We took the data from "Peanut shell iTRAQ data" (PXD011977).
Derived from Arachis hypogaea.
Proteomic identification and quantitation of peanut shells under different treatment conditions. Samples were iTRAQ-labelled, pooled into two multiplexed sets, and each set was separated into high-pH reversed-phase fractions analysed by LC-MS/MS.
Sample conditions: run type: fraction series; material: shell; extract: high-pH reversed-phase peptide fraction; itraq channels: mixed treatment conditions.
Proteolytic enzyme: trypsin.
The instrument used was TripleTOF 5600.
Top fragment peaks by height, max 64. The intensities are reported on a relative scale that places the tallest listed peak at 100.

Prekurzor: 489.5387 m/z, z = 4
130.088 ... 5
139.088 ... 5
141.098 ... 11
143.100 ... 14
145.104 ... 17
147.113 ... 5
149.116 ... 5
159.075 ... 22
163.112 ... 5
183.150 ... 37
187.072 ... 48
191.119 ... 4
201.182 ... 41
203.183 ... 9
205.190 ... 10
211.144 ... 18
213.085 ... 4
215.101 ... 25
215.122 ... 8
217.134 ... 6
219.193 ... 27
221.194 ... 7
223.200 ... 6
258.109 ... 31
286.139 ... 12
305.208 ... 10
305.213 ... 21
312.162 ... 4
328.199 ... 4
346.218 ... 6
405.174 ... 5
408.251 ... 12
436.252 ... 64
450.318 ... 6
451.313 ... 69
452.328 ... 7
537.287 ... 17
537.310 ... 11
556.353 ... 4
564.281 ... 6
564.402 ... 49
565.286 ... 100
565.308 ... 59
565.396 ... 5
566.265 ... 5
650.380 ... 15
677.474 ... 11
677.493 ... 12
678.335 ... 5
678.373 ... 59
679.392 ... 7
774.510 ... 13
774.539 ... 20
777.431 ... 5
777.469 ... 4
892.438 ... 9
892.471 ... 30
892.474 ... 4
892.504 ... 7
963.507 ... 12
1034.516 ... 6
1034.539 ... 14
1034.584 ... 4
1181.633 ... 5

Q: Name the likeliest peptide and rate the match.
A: (+304.21)-MELVDAAFPLLK(+304.21)
Estimated probability: 0.99

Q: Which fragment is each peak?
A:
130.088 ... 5 ?
139.088 ... 5 ?
141.098 ... 11 ?
143.100 ... 14 ?
145.104 ... 17 ?
147.113 ... 5 ?
149.116 ... 5 ?
159.075 ... 22 int(DA-CO)
163.112 ... 5 ?
183.150 ... 37 int(PL-CO)
187.072 ... 48 int(DA)
191.119 ... 4 ?
201.182 ... 41 ?
203.183 ... 9 ?
205.190 ... 10 ?
211.144 ... 18 int(PL)
213.085 ... 4 ?
215.101 ... 25 int(VD)
215.122 ... 8 ?
217.134 ... 6 ?
219.193 ... 27 ?
221.194 ... 7 ?
223.200 ... 6 ?
258.109 ... 31 int(DAA)
286.139 ... 12 int(VDA)
305.208 ... 10 ?
305.213 ... 21 tag ion
312.162 ... 4 ?
328.199 ... 4 ?
346.218 ... 6 ?
405.174 ... 5 int(DAAF)
408.251 ... 12 a(1)
436.252 ... 64 b(1)
450.318 ... 6 ?
451.313 ... 69 y(1)
452.328 ... 7 ?
537.287 ... 17 ?
537.310 ... 11 a(2)
556.353 ... 4 ?
564.281 ... 6 ?
564.402 ... 49 y(2)
565.286 ... 100 b(2)
565.308 ... 59 ?
565.396 ... 5 y(2) iso1
566.265 ... 5 ?
650.380 ... 15 a(3)
677.474 ... 11 ?
677.493 ... 12 y(3)
678.335 ... 5 ?
678.373 ... 59 b(3)
679.392 ... 7 ?
774.510 ... 13 ?
774.539 ... 20 y(4)
777.431 ... 5 b(4)
777.469 ... 4 ?
892.438 ... 9 ?
892.471 ... 30 ?
892.474 ... 4 b(5)
892.504 ... 7 ?
963.507 ... 12 b(6)
1034.516 ... 6 ?
1034.539 ... 14 b(7)
1034.584 ... 4 ?
1181.633 ... 5 b(8)